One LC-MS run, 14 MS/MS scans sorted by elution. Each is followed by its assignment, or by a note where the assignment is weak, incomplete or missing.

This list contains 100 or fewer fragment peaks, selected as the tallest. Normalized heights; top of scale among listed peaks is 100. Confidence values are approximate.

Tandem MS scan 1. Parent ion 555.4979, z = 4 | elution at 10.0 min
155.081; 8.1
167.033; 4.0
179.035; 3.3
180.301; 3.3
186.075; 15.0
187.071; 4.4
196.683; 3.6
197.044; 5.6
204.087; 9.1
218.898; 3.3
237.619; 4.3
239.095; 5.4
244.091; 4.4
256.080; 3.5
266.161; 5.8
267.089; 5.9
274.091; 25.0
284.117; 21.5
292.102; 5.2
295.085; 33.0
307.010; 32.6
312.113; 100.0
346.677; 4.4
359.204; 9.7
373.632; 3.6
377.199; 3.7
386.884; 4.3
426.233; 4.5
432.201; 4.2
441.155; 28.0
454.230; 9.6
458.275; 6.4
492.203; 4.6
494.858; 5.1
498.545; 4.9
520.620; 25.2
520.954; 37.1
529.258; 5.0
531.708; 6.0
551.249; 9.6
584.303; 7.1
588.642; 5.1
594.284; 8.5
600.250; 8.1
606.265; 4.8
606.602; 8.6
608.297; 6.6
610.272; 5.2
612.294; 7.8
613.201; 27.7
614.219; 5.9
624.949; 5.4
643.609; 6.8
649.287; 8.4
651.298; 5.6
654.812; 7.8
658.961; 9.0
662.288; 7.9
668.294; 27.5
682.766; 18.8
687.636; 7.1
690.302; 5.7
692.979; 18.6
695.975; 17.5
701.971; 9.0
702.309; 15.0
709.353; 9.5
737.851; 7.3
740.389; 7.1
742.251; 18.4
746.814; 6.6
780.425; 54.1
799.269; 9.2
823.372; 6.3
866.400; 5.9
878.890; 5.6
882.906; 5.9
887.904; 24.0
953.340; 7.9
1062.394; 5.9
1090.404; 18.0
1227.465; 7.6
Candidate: [+43.0058]-MHEGDEGPGHHHKPGLGEGTP
Confidence: 90%
Marked peaks: 244.091: internal GEG; 284.117: a2; 312.113: b2; 377.199: y11 3+; 441.155: b3; 454.230: internal PGLGE; 551.249: precursor-NH3 4+; 606.265: b17 3+; 606.602: b17 3+ M+1; 612.294: y7-H2O; 613.201: b5; 649.287: b18 3+; 668.294: b19 3+; 682.766: b12 2+; 701.971: b20 3+; 702.309: b20 3+ M+1; 709.353: y8-H2O; 742.251: b6; 746.814: b13 2+; 799.269: b7; 953.340: b9; 1090.404: b10; 1227.465: b11

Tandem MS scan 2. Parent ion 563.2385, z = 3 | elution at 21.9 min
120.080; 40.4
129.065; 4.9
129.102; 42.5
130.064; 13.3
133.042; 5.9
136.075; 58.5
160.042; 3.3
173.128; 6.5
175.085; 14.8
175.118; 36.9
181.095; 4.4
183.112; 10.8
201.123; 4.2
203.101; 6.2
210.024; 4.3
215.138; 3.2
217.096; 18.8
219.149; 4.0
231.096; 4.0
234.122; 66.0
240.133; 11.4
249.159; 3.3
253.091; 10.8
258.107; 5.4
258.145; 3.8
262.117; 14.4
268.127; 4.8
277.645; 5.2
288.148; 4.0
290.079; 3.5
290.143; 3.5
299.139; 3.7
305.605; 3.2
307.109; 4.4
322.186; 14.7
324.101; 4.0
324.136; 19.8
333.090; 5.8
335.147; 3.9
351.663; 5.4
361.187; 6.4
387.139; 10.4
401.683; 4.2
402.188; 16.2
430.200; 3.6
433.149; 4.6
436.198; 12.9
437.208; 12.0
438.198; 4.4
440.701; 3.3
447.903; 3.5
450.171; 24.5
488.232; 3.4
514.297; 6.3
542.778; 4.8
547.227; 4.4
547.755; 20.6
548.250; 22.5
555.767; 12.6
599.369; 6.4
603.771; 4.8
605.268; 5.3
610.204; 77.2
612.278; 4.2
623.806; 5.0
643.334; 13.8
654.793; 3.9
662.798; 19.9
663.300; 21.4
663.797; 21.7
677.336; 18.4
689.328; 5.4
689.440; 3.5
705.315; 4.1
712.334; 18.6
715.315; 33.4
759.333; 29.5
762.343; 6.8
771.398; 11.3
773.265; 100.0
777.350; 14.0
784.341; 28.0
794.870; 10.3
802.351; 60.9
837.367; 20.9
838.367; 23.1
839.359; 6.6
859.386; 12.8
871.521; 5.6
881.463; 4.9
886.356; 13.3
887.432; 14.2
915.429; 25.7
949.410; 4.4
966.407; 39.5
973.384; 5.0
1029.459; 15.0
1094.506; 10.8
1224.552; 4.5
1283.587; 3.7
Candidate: MRNPTDSLYC[+57.0215]C[+57.0215]DR
Confidence: 99%
Marked peaks: 133.042: immonium C(cam); 136.075: immonium Y; 175.118: y1; 288.148: b2; 290.143: y2; 305.605: y4 2+; 387.139: y5 2+; 401.683: b7 2+; 402.188: b3; 433.149: y3-NH3; 450.171: y3; 610.204: y4; 715.315: b6; 773.265: y5; 784.341: b7-H2O; 802.351: b7; 886.356: y6; 887.432: a8; 915.429: b8; 973.384: y7

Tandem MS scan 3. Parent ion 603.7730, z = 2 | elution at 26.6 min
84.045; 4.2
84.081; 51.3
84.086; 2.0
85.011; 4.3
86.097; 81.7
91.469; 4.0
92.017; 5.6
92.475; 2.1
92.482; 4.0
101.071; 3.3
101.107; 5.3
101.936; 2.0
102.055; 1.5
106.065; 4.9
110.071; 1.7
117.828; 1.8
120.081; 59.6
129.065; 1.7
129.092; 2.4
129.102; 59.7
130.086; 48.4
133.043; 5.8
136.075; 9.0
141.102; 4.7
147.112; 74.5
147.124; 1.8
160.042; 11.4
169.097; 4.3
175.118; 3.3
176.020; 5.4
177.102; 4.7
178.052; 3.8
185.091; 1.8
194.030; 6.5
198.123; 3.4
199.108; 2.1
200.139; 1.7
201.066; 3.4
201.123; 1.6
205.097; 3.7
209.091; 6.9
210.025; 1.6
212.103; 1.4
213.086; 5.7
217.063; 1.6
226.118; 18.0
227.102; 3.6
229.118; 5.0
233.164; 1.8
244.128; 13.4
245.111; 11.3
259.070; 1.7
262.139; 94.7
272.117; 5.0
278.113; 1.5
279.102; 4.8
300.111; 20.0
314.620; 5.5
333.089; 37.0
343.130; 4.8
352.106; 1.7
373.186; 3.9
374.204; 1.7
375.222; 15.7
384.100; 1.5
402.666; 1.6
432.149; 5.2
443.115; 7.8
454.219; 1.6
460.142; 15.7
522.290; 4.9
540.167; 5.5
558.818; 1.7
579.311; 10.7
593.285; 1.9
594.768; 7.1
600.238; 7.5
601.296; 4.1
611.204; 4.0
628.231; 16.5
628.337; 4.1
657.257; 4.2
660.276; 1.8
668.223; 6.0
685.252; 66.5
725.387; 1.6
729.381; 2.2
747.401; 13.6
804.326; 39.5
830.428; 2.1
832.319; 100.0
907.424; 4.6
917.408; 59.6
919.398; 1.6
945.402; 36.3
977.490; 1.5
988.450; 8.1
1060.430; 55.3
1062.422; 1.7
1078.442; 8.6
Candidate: C[+39.9949]RC[+57.0215]PAGFIDK
Confidence: 75%
Marked peaks: 84.081: immonium K-NH3; 86.097: immonium L/I; 101.071: internal AG-CO; 101.107: immonium K; 120.081: immonium F; 129.065: internal AG; 129.102: y1-H2O; 130.086: y1-NH3; 133.043: immonium C(cam); 141.102: internal PA-CO; 147.112: y1; 169.097: internal PA; 177.102: internal GF-CO; 201.123: internal ID-CO; 205.097: internal GF; 226.118: internal PAG; 229.118: internal ID; 244.128: y2-H2O; 245.111: y2-NH3; 262.139: y2; 272.117: a2; 300.111: b2; 314.620: b5 2+; 343.130: b6 2+; 373.186: internal PAGF; 374.204: y7 2+; 375.222: y3; 432.149: a3; 443.115: b3-NH3; 454.219: y8 2+; 460.142: b3; 522.290: y4; 540.167: b4-NH3; 579.311: y5; 594.768: precursor-H2O 2+; 600.238: a5; 601.296: internal PAGFID; 611.204: b5-NH3; 628.231: b5; 657.257: a6; 668.223: b6-NH3; 685.252: b6; 747.401: y7; 804.326: a7; 832.319: b7; 907.424: y8; 917.408: a8; 945.402: b8; 1060.430: b9

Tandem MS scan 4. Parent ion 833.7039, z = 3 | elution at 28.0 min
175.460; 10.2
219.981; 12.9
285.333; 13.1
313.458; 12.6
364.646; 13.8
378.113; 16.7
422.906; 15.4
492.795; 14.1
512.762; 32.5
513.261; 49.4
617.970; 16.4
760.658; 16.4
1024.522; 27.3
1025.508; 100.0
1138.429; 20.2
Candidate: C[+57.0215]DFTEDQTAEFKEAFQLFDR as its M+2 isotope
Confidence: 40%
Marked peaks: 513.261: y8 2+; 1025.508: y8

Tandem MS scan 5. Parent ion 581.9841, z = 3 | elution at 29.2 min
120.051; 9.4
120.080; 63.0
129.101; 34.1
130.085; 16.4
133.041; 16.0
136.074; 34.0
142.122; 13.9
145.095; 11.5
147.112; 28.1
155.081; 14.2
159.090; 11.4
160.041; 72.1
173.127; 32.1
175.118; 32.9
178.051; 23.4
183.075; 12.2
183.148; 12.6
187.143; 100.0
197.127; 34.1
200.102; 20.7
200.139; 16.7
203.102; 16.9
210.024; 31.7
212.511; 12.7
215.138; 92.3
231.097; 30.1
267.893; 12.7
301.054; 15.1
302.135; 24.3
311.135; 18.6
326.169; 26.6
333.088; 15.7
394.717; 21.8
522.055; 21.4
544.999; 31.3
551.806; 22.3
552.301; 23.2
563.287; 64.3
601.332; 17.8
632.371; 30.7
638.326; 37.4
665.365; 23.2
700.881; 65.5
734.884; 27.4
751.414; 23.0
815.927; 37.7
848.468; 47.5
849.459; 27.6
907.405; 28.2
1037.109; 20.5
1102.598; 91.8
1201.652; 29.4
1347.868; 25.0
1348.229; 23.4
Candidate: ITEAQVAENRPGAFIK
Confidence: 99%
Marked peaks: 120.080: immonium F; 129.101: y1-H2O; 130.085: y1-NH3; 147.112: y1; 155.081: internal PG; 187.143: a2; 197.127: b2-H2O; 200.102: internal AQ; 203.102: internal TE-CO; 215.138: b2; 231.097: internal TE; 326.169: b3-H2O; 551.806: y10 2+; 601.332: y11 2+; 632.371: y6; 665.365: y12 2+; 700.881: y13 2+; 815.927: y15 2+; 1102.598: y10; 1201.652: y11

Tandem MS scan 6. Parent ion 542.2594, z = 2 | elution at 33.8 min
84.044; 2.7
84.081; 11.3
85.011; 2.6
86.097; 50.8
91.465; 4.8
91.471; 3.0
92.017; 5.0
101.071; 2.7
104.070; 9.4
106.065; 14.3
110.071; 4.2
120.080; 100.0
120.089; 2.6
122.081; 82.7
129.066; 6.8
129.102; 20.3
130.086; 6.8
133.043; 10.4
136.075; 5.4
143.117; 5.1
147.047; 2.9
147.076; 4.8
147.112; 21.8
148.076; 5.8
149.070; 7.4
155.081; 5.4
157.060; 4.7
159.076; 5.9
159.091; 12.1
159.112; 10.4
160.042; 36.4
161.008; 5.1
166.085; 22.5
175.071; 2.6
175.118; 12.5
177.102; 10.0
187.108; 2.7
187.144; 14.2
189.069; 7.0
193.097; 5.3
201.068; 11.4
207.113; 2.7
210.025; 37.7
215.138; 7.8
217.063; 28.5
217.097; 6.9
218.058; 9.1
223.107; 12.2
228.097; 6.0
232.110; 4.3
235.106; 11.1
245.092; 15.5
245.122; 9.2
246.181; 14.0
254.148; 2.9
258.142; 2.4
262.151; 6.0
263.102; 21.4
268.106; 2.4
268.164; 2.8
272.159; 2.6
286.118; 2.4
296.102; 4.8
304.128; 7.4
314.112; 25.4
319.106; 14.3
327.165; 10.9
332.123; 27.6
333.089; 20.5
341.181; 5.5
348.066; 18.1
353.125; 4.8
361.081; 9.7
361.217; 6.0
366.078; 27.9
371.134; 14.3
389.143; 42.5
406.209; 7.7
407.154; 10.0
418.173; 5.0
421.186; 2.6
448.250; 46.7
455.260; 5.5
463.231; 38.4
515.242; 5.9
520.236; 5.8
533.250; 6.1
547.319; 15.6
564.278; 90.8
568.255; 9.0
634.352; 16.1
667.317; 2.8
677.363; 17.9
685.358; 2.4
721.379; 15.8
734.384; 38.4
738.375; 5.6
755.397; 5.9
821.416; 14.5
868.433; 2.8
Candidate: [+27.9949]-FSSGITGC[+57.0215]VK
Confidence: 70%
Next best: FS[+27.9949]SGITGC[+57.0215]VK, 20%
The doubt is over which residue is modified.
Marked peaks for the leading candidate: 84.081: immonium K-NH3; 86.097: immonium L/I; 120.080: immonium F; 129.102: y1-H2O; 130.086: y1-NH3; 133.043: immonium C(cam); 147.112: y1; 148.076: a1; 235.106: a2; 245.092: b2-H2O; 246.181: y2; 254.148: internal GIT-H2O; 258.142: internal SGI; 263.102: b2; 272.159: internal GIT; 319.106: internal TGC[+57.0215]; 332.123: b3-H2O; 389.143: b4-H2O; 406.209: y3; 407.154: b4; 418.173: internal TGC[+57.0215]V; 463.231: y4; 520.236: b5; 533.250: precursor-H2O 2+; 564.278: y5; 677.363: y6; 734.384: y7; 821.416: y8

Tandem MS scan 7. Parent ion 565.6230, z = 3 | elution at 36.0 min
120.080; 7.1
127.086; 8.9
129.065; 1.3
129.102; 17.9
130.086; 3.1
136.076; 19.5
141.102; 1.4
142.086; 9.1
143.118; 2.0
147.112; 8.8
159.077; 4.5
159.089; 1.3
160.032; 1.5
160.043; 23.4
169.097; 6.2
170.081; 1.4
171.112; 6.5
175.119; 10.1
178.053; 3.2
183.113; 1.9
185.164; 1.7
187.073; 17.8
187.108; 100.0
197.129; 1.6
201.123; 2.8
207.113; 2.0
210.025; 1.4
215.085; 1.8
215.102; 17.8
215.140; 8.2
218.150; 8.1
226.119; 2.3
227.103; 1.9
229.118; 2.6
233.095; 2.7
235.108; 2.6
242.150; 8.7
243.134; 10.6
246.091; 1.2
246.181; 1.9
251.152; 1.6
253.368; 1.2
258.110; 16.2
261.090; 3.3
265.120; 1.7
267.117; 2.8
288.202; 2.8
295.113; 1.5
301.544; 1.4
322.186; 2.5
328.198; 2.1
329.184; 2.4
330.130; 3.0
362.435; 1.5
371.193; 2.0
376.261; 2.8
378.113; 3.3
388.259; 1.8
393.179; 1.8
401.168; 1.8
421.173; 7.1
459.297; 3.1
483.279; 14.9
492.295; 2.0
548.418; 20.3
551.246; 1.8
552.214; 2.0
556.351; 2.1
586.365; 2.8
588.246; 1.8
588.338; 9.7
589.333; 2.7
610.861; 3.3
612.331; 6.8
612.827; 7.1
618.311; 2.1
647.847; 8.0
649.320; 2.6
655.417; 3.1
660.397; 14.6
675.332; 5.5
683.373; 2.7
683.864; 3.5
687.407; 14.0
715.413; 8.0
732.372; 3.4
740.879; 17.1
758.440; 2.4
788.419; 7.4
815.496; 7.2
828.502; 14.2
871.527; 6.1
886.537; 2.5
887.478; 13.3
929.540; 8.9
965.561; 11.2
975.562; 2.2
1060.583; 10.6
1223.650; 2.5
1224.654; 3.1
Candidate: DVDAAYMNKVELQAK
Confidence: 90%
Marked peaks: 129.102: y1-H2O; 130.086: y1-NH3; 136.076: immonium Y; 147.112: y1; 159.077: internal DA-CO; 187.073: internal DA; 187.108: a2; 201.123: y2-NH3; 207.113: internal AY-CO; 215.102: b2; 215.140: internal EL-CO; 218.150: y2; 229.118: internal VE; 235.108: internal AY; 242.150: internal LQ; 243.134: internal EL; 246.091: internal MN; 258.110: internal DAA; 267.117: internal YM-CO; 295.113: internal YM; 328.198: y3-H2O; 329.184: y3-NH3; 330.130: b3; 371.193: internal ELQ; 401.168: b4; 421.173: internal DAAY; 459.297: y4; 588.338: y5; 612.331: y10 2+; 612.827: y10 2+ M+1; 647.847: y11 2+; 675.332: b12 2+; 683.373: y12 2+; 687.407: y6; 732.372: y13-NH3 2+; 740.879: y13 2+; 815.496: y7; 929.540: y8; 1060.583: y9; 1223.650: y10; 1224.654: y10 M+1

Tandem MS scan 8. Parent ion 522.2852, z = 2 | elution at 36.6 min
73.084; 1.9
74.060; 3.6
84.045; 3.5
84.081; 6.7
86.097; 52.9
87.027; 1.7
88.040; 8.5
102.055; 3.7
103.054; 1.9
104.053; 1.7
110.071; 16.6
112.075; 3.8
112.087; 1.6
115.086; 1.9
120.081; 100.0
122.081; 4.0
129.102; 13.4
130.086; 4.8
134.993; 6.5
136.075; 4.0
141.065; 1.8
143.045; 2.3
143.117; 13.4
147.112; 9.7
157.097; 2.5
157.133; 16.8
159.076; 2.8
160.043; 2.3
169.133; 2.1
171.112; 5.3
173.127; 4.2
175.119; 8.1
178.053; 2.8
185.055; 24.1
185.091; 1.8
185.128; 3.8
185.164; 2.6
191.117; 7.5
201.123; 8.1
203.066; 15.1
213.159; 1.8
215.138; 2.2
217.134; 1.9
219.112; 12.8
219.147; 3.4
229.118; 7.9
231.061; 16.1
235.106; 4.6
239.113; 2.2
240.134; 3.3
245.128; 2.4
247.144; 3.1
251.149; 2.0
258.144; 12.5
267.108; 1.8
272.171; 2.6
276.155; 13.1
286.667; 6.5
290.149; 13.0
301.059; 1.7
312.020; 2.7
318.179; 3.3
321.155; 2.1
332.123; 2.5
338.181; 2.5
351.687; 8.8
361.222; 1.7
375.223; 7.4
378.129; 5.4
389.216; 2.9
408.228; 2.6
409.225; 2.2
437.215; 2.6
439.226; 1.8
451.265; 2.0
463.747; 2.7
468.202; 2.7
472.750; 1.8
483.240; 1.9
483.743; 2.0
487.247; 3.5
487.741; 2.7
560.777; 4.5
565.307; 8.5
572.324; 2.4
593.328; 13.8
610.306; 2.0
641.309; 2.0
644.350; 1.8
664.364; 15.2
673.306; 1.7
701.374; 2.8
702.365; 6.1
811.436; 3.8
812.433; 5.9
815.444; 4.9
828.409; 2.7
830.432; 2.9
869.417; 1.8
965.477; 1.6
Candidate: VELHNLYR
Confidence: 95%
Marked peaks: 84.045: immonium E-H2O; 86.097: immonium L/I; 102.055: immonium E; 110.071: immonium H; 112.087: immonium R-NH3; 136.075: immonium Y; 175.119: y1; 201.123: a2; 229.118: b2; 240.134: b4 2+; 321.155: y2-NH3; 338.181: y2; 351.687: y5 2+; 408.228: y6 2+; 451.265: y3; 463.747: y7-H2O 2+; 472.750: y7 2+; 565.307: y4; 702.365: y5; 815.444: y6

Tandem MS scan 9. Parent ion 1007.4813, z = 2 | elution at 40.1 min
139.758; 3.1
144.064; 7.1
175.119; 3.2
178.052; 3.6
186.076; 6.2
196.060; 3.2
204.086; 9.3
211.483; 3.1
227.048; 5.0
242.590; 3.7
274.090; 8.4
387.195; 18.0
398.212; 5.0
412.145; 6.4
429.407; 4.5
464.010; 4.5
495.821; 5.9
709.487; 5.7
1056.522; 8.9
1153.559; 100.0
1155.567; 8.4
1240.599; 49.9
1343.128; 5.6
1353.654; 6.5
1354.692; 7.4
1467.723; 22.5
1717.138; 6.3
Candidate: SEGSSVNLSPPLEQCVPDR
Confidence: 90%
Marked peaks: 175.119: y1; 387.195: y3; 1056.522: y9; 1153.559: y10; 1240.599: y11; 1467.723: y13

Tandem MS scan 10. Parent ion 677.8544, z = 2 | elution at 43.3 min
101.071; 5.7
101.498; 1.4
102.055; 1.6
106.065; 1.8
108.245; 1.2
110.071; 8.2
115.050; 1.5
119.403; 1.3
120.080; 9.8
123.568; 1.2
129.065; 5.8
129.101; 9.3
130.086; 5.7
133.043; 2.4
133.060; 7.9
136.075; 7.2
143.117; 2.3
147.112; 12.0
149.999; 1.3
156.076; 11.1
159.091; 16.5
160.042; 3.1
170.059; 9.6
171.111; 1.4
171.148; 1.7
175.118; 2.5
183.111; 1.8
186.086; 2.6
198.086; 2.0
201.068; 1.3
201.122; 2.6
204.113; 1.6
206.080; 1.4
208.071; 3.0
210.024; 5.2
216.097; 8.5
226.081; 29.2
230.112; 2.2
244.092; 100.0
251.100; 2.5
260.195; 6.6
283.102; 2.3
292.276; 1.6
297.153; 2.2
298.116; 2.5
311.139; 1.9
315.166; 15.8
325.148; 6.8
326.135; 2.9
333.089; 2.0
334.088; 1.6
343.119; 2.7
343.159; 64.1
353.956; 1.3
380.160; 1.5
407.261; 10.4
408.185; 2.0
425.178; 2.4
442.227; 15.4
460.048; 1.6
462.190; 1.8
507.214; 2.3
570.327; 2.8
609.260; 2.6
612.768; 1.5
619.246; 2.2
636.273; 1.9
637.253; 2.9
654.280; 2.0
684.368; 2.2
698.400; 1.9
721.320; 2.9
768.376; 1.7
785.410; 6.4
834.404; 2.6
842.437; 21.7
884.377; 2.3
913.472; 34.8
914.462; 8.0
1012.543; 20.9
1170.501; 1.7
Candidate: [+27.9949]-SQVVAGTNYFIK
Confidence: 85%
Marked peaks: 101.071: immonium Q; 120.080: immonium F; 129.065: internal AG; 129.101: y1-H2O; 130.086: y1-NH3; 136.075: immonium Y; 143.117: internal VA-CO; 147.112: y1; 171.111: internal VA; 216.097: a2; 226.081: b2-H2O; 230.112: internal AGT; 244.092: b2; 260.195: y2; 311.139: internal YF; 315.166: a3; 325.148: b3-H2O; 326.135: b3-NH3; 343.159: b3; 407.261: y3; 425.178: internal NYF; 442.227: b4; 570.327: y4; 684.368: y5; 785.410: y6; 842.437: y7; 913.472: y8; 1012.543: y9

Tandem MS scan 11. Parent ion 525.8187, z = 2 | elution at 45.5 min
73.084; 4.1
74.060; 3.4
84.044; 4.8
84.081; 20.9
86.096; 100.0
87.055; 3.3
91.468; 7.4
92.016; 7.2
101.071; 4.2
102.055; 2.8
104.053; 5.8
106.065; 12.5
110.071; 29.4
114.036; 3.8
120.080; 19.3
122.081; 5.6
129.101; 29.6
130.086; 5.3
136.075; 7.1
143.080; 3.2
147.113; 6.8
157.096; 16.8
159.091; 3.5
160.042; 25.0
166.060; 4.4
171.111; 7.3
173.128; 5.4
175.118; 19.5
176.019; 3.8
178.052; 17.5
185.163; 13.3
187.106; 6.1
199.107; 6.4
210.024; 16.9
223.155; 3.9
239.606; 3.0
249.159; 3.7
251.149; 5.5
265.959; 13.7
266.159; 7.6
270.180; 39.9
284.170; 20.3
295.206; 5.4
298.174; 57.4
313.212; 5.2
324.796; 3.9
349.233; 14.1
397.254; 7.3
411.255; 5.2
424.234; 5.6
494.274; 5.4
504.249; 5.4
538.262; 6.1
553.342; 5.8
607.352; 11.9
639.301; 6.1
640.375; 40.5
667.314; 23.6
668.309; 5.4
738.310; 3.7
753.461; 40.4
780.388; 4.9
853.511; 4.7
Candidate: [+27.9949]-GLVLSGVLHK
Confidence: 85%
Marked peaks: 84.081: immonium K-NH3; 86.096: immonium L/I; 110.071: immonium H; 129.101: y1-H2O; 130.086: y1-NH3; 147.113: y1; 157.096: internal GV; 171.111: a2; 199.107: b2; 223.155: internal LH-CO; 251.149: internal LH; 266.159: y2-H2O; 270.180: a3; 284.170: y2; 298.174: b3; 397.254: y3; 411.255: b4; 553.342: y5; 640.375: y6; 753.461: y7

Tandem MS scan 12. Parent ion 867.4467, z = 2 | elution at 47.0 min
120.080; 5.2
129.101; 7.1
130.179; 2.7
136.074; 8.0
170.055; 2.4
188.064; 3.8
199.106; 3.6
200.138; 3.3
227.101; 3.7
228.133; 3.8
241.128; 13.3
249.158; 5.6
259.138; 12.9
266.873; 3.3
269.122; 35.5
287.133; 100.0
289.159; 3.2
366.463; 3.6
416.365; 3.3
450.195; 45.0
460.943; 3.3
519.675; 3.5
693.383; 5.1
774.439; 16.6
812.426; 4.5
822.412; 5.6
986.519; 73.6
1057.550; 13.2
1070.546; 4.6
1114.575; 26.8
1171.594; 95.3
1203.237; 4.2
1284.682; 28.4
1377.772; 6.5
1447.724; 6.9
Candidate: [+43.0058]-GSVYIGGAPDVATLTGGR
Confidence: 85%
Marked peaks: 136.074: immonium Y; 170.055: b2-H2O; 188.064: b2; 228.133: internal IGG; 259.138: a3; 269.122: b3-H2O; 287.133: b3; 289.159: y3; 450.195: b4; 774.439: y8; 986.519: y10; 1057.550: y11; 1114.575: y12; 1171.594: y13; 1284.682: y14; 1447.724: y15

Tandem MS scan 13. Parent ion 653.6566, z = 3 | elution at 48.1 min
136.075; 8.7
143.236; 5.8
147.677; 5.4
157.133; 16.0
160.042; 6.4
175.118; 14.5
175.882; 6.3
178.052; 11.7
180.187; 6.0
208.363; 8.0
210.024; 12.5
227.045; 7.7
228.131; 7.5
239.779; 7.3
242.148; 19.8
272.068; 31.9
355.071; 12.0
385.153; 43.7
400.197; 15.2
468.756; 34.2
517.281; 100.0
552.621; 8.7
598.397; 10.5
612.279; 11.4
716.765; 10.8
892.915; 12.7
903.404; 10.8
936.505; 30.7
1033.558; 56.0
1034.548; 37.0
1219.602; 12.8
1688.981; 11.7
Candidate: C[+57.0215]Q[-17.0265]LQVQGEPPEVHWLR
Confidence: 40%
Marked peaks: 175.118: y1; 228.131: internal QV; 242.148: internal LQ; 272.068: b2; 385.153: b3; 468.756: y7 2+; 517.281: y8 2+; 612.279: b5; 892.915: b15 2+; 936.505: y7; 1033.558: y8; 1219.602: y10

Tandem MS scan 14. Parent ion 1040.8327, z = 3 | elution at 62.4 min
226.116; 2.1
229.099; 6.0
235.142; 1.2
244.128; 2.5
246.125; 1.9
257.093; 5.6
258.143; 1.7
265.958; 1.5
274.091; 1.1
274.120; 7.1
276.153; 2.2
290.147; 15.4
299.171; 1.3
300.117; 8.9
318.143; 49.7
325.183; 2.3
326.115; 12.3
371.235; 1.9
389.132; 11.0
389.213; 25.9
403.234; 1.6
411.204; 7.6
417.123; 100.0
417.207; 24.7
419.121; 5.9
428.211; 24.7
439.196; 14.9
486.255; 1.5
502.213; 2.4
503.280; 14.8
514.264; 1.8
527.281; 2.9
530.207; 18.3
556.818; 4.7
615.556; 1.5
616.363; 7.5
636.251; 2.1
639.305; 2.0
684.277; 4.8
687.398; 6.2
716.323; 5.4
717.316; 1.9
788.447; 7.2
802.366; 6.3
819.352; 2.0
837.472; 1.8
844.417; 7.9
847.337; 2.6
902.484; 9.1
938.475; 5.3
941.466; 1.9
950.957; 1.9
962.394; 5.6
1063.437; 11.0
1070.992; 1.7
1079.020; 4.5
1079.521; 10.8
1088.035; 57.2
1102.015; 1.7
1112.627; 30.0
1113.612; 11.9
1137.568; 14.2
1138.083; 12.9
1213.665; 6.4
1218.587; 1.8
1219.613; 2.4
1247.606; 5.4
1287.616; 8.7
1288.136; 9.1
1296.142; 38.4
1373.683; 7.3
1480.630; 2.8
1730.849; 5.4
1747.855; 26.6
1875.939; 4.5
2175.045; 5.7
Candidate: unassigned

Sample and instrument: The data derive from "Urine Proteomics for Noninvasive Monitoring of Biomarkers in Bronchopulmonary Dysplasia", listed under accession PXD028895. Taxon: Homo sapiens. Sample details: material: urine; time: within 72 hours of birth; extract: MStern Blotting tryptic digest. The protease used was trypsin. Acquisition details: instrument Q Exactive, fragmentation HCD.